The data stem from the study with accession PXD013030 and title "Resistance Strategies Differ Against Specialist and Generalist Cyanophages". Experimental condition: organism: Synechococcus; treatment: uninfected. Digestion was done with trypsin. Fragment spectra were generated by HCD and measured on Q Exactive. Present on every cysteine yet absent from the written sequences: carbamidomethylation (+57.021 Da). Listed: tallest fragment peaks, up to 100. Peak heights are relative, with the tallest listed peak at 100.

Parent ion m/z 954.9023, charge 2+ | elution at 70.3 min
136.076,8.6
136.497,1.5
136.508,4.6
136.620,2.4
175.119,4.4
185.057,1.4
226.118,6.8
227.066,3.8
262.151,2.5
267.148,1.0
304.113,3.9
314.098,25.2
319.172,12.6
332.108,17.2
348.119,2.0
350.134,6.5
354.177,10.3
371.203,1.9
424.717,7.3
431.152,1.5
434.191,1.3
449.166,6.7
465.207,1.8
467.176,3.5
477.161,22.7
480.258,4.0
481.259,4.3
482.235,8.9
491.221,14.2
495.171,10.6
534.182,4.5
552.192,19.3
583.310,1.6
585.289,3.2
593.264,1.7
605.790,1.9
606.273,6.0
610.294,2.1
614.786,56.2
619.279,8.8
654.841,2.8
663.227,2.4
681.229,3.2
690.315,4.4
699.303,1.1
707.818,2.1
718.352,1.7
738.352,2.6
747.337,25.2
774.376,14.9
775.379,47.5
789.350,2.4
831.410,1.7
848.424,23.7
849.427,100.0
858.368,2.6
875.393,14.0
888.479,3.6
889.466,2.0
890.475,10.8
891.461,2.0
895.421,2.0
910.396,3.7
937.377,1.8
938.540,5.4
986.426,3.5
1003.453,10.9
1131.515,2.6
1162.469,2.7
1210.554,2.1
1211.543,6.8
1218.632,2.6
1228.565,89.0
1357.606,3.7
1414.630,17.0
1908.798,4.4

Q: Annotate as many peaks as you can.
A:
ion	m/z
y12	1228.565
y12²⁺	614.786
b3-H2O	314.098
y8	747.337
b4-H2O	477.161
b5	552.192
b3	332.108
y14	1414.630
y5	491.221
y9	875.393
y3	319.172
y10	1003.453
b4	495.171
int. PQQ	354.177
int. PQQQ	482.235
y6	619.279
Imm-Y	136.076
int. PQ	226.118
y12-NH3	1211.543
int. YGE	350.134
y12-NH3²⁺	606.273
b5-H2O	534.182
y1	175.119
y7	690.315
prec	1908.798
a3	304.113
b2-H2O	227.066
y13	1357.606
a4	467.176
y10-NH3	986.426
b6	681.229
b10	1162.469
y9-NH3	858.368
y11	1131.515
y2	262.151
y15²⁺	789.350
b6-H2O	663.227
y12-H2O	1210.554
int. PQQQGA	610.294
y14²⁺	707.818
y14-NH3²⁺	699.303

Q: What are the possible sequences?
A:
* (+42.01)-SDSYGEPQQQGAQGDGSR 99%

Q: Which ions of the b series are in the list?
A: b3, b4, b5, b6 and b10.

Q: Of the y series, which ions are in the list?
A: y1, y2, y3, y5, y6, y7, y8, y9, y10, y11, y12, y13, y14 and y15.